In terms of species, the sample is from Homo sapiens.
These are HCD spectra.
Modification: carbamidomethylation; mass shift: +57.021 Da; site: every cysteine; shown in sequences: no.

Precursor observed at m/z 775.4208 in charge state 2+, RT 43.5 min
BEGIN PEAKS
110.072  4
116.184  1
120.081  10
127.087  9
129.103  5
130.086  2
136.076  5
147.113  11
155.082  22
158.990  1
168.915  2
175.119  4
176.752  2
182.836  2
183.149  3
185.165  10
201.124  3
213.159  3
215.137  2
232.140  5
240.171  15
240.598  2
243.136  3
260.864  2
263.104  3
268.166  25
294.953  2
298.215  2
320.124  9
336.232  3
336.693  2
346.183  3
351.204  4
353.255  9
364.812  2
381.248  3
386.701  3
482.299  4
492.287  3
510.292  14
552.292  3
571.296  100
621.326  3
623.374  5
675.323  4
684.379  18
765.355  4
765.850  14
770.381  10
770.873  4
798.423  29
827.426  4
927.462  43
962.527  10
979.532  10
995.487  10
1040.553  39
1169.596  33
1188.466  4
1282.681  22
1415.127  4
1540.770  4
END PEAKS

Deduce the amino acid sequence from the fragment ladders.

The precursor sits at m/z 775.4208 with charge 2+, so the neutral mass is 1548.827 Da.

Series: y; read from: C-terminus; start: water plus a proton (19.018):
y1 175.119: +156.101 = R
y2 232.140: +57.021 = G
y3 346.183: +114.043 = N
y5 571.296: +225.113 = possibly P + Q (order not shown)
y6 684.379: +113.083 = L/I
y7 798.423: +114.044 = N
y8 927.462: +129.039 = E
y9 1040.553: +113.091 = L/I
y10 1169.596: +129.043 = E
y11 1282.681: +113.085 = L/I
From the end of the y ladder to the whole peptide (MH+): 267.15 = a gap (residues unknown)

In the b series, reading runs from the N-terminus and begins at a proton (1.007):
b2 155.082: +154.075 = possibly G + P (order not shown)
b3 268.166: +113.084 = L/I
b4 381.248: +113.082 = L/I
b5 510.292: +129.044 = E
b6 623.374: +113.082 = L/I
b 979.532: +356.158 = a gap (residues unknown)

Reading, N- to C-terminus: (154.075 Da)LLELENL(225.113 Da)NGR (unresolved stretches are given as masses). Mass does not tell L from I, so L stands for either.

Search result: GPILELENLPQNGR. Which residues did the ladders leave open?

- GP: calculated 154.074, observed 154.075
- PQ: calculated 225.111, observed 225.113
Whole peptide: calculated 1548.826 Da, measured 1548.827.

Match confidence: 99%
Ion assignments:
571.296 y5+
927.462 y8+
1040.553 y9+
1169.596 y10+
798.423 y7+
268.166 b3+
1282.681 y11+
155.082 b2+
684.379 y6+
240.171 a3+
510.292 b5+
979.532 b9+
962.527 b9-NH3+
127.087 a2+
353.255 a4+
232.140 y2+
623.374 b6+
482.299 a5+
175.119 y1+
492.287 b5-H2O+
243.136 internal LE
381.248 b4+
346.183 y3+
215.137 internal LE-CO